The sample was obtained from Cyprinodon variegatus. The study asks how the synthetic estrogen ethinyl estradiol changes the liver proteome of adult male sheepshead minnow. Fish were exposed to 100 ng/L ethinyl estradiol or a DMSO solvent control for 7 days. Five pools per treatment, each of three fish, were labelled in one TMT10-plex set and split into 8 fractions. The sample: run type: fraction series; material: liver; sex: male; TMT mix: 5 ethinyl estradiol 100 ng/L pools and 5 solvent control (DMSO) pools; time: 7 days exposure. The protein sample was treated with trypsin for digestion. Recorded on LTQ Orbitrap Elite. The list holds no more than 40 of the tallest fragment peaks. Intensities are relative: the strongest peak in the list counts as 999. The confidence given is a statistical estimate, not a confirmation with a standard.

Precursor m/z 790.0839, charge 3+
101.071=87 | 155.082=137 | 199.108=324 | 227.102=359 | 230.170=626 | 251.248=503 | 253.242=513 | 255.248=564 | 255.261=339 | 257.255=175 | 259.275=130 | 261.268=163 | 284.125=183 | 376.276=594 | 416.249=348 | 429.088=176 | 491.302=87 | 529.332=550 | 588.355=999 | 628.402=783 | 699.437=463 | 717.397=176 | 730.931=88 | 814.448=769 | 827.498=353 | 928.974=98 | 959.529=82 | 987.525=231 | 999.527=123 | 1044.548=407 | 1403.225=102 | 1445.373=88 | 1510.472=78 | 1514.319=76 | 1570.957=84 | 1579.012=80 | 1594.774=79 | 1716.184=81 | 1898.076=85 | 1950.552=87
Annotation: 101.07 (immonium Q), 155.08 (int. GP), 199.11 (int. PE-CO), 227.10 (int. PE), 230.17 (whole tag), 284.13 (int. GPE), 376.28 (y1), 416.25 (b1), 491.30 (y2), 529.33 (b2), 588.36 (y3), 628.40 (b3), 699.44 (b4), 717.40 (y4), 814.45 (y5), 827.50 (b5), 959.53 (a6), 987.53 (b6), 999.53 (y7), 1044.55 (b7)
Proposed sequence: (+229.16)-WIVAQC(+57.02)GPEVGQPEPDK(+229.16)
ID confidence: 99%
Chemical formula: C100[13C]8H168N24[15N]2O31S; Matched intensity: 68%; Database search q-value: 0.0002